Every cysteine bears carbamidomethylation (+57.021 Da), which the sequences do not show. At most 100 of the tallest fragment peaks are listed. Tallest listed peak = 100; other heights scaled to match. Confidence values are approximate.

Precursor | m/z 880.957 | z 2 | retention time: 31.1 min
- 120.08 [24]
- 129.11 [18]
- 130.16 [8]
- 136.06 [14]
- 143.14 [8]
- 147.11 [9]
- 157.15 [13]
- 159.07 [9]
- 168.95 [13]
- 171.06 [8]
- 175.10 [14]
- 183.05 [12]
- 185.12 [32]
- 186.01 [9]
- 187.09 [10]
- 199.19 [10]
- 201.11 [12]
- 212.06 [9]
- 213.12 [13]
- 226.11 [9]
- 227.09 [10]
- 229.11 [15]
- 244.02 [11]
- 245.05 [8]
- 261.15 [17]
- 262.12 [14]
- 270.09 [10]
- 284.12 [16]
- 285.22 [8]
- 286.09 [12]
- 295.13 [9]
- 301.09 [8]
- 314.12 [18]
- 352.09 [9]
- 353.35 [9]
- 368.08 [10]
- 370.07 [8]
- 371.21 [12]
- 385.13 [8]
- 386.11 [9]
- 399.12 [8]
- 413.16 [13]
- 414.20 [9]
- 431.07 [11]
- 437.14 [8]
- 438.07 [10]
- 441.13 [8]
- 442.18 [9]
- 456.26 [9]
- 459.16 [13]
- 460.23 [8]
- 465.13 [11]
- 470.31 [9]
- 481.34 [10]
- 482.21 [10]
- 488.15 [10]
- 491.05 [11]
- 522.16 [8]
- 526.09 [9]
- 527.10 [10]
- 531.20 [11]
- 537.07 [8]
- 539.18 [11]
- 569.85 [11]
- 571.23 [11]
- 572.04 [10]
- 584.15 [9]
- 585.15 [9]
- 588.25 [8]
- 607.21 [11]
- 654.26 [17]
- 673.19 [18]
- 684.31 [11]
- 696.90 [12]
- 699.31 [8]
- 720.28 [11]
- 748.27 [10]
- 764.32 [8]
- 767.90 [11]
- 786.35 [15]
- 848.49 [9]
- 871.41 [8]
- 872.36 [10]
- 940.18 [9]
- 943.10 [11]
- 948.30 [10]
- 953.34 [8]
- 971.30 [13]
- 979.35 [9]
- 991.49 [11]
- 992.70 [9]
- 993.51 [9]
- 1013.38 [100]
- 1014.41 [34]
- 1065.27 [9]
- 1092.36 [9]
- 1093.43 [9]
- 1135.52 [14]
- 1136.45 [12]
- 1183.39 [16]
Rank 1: AVLM[Oxidation]FGIPYVYTQSR (confidence 99%)
Formula: C82H125N19O22S | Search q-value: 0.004 | Observed mass: 1759.899 Da
Peaks accounted for:
y1 +R 175.10
y2 +S 262.12
y4 +TQ 491.05
y5 +Y 654.26
y8 +PYV 1013.38
b2 +AV 171.06
b3 +L 284.12
b4 +M[Oxidation] 431.07
b7 +FGI 748.27
b4-18 413.16
a2 143.14
imm. F 120.08
imm. Y 136.06
y8 isotope 1014.41

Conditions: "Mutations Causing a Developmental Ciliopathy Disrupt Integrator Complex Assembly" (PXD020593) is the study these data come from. Species listed for the study: Drosophila melanogaster and Homo sapiens. Enzyme used for proteolysis: trypsin. MS instrument: Orbitrap Fusion. The fragment scans are low resolution (about ±0.5 m/z).